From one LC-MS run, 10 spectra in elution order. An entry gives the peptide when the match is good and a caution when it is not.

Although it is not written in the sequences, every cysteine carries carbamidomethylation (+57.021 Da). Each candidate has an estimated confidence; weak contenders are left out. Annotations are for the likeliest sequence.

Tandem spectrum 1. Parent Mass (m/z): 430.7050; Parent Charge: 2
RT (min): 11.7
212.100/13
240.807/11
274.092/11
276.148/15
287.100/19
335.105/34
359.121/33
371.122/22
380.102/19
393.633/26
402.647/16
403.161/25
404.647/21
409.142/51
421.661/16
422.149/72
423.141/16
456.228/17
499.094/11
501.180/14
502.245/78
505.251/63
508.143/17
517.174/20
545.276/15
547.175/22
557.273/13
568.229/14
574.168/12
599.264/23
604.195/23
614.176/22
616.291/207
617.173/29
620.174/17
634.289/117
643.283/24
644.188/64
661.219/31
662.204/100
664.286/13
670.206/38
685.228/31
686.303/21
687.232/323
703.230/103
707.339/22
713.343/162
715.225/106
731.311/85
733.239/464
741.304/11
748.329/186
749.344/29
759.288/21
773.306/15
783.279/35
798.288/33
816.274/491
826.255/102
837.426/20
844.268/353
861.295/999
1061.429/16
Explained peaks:
  616.291 y5
  713.343 y6
  502.245 y4
  599.264 y5-NH3
  456.228 b4
  568.229 b5-NH3
Sequence: FPNPEEK, 0.65

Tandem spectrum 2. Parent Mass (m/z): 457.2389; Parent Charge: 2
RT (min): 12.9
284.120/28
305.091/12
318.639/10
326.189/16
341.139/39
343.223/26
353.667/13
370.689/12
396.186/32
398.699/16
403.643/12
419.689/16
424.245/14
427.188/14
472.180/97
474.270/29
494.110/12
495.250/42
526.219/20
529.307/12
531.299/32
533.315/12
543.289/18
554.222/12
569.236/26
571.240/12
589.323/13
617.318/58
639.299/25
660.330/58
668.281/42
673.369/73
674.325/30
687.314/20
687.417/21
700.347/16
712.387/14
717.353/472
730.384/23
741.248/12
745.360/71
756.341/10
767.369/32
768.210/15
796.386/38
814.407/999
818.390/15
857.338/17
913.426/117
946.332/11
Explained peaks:
  814.407 y8
  717.353 y7
  472.180 int. PGEGM
  660.330 y6
  767.369 b8
  474.270 y4
  284.120 int. PGE
  569.236 int. PGEGMP
  398.699 y8-H2O^2
Sequence: VPGEGMPVK, 0.95
Molecular formula: C40H68N10O12S; Error: -11.6 ppm; Matched intensity: 63%; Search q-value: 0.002; From protein: Uncharacterized protein (PDIGIT_LOCUS5425, A0A9W4UCU8); Residues: 326-334; Organism: Periconia digitata; Order taken from the database: E4-G5, M6-V8

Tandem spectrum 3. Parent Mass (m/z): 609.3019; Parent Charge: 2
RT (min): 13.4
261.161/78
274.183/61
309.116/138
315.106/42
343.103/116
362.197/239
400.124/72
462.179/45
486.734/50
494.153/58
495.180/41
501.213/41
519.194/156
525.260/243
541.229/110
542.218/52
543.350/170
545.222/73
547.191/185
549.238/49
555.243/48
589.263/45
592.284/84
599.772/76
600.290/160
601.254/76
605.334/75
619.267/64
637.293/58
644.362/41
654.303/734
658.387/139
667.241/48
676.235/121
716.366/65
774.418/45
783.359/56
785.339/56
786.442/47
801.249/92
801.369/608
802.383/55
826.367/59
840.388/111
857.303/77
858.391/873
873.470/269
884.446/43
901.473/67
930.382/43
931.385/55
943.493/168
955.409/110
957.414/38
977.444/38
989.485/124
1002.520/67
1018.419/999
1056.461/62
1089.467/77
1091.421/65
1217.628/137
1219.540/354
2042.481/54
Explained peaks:
  873.470 y8
  658.387 y6
  274.183 y2
  542.218 b5-H2O
  786.442 y7
Sequence: ESQSQDGLVVR, 0.75

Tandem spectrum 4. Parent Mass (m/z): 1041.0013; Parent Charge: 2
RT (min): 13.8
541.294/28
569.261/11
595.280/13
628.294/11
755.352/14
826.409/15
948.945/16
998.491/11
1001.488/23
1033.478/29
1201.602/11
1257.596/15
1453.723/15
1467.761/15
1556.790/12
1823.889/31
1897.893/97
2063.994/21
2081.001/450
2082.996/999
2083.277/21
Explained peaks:
  2081.001 parent
  1823.889 y18
  541.294 y5
  826.409 b8
  1453.723 y14
  628.294 b6
Sequence: EQPATTPTQASQQATPEAPK, 0.60

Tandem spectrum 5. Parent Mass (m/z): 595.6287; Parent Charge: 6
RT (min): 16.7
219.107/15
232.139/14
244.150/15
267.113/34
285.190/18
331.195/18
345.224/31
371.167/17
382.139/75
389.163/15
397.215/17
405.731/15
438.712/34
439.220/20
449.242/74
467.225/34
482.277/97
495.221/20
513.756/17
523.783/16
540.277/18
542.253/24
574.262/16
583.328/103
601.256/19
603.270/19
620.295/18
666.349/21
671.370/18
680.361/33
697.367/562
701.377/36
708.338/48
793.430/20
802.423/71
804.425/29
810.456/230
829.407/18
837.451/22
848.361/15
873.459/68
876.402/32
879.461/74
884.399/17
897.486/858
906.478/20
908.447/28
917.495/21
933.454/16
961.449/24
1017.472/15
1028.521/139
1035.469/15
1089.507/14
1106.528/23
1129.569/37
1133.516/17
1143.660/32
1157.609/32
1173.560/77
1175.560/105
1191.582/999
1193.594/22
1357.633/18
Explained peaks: no assignments
Sequence: unassigned

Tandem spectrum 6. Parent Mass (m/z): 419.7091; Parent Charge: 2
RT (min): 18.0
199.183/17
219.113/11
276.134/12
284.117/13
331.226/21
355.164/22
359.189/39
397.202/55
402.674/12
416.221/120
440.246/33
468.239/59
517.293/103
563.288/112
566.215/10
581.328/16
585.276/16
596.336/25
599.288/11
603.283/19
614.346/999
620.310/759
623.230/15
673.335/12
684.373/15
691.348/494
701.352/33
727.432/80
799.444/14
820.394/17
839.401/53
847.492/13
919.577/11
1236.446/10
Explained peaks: no assignments
Sequence: unassigned

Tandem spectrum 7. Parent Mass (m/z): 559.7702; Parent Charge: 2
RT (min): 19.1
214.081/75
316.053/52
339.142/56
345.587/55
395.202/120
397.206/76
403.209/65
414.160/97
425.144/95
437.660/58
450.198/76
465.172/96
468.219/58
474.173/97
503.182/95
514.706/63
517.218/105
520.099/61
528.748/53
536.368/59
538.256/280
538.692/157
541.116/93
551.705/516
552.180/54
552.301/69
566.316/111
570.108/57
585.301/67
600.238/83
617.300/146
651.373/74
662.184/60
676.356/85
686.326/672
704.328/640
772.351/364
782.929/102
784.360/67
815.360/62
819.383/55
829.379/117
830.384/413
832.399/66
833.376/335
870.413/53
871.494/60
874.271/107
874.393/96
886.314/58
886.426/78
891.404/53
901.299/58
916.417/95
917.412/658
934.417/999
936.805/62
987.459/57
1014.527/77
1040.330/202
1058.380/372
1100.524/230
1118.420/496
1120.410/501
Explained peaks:
  934.417 y8
  686.326 y6-H2O
  917.412 y8-NH3
  704.328 y6
  833.376 y7
  617.300 y5
  829.379 b8-H2O
  916.417 y8-H2O
  397.206 b4-H2O
  403.209 y3
  815.360 y7-H2O
Sequence: AITESVDMPR, 0.85
Molecular formula: C46H79N13O17S; Error: -16.0 ppm; Matched intensity: 37%; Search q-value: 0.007; From protein: Vacuolar protein sorting-associated protein (PDIGIT_LOCUS3501, A0A9W4U7I2); Residues: 472-481; Organism: Periconia digitata; Order taken from the database: A1-I2, V6-D7, M8-R10

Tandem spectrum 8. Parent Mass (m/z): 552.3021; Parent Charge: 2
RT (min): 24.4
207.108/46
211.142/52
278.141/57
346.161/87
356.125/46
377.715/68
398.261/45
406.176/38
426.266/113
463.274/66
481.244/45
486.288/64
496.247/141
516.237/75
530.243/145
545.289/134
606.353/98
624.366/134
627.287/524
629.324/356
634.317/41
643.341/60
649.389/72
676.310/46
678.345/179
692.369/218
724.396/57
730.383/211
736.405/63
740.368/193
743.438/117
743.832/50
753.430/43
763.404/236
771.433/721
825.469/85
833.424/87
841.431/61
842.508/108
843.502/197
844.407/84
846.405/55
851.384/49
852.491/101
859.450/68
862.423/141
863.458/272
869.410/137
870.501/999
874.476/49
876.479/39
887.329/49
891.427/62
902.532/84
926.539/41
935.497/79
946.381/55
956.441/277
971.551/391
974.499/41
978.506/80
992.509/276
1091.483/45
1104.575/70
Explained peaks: no assignments
Sequence: none found

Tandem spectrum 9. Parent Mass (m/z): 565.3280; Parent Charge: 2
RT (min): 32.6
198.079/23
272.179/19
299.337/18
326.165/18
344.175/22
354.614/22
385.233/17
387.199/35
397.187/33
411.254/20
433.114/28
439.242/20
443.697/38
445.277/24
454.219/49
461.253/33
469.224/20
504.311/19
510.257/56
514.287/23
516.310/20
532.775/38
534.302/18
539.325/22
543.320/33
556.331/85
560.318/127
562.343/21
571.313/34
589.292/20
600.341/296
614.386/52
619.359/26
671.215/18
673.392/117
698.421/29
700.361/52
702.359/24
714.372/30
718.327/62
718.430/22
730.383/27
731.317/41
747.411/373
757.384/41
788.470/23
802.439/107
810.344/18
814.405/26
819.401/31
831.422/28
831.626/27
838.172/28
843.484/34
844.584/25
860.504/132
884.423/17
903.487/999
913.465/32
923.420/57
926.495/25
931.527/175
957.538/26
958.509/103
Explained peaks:
  903.487 y8
  560.318 y5
  673.392 y6
  802.439 y7
  556.331 parent-H2O^2
  461.253 y4
Sequence: LITEIVWAGK, 0.75

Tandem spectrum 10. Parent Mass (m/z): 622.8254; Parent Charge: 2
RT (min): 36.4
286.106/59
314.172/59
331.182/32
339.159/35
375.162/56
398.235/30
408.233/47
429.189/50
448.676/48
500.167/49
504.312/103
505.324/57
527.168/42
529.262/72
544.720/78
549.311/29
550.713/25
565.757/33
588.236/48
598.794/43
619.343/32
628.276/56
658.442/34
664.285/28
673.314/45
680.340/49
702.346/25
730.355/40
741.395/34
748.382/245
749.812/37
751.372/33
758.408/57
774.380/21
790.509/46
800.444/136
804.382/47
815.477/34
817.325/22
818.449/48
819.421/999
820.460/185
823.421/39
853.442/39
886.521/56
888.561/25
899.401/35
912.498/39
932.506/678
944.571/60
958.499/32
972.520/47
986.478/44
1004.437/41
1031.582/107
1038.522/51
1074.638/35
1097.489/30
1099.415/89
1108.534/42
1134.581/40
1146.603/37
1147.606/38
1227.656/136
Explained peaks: no assignments
Sequence: unknown
A peptide near this m/z would explain some peaks: VDVLAEDPFLK [z=2] - b3 314.172, y5 619.343, y7 819.421, y8 932.506, b9 986.478, y9 1031.582, y10 1146.603

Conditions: In terms of species, the sample is from Periconia digitata. Proteomic data were generated to support genome annotation of the fungus Periconia digitata, grown in several liquid media. Mycelium proteins were extracted sequentially with different buffers and analysed by LC-MS/MS. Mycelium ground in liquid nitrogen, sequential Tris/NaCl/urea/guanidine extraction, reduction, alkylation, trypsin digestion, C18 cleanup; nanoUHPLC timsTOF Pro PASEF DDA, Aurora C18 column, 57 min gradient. Sample conditions: strain: Y3 (CNCM I-4278); material: mycelium. Enzyme used for proteolysis: trypsin. Instrument of acquisition: timsTOF Pro.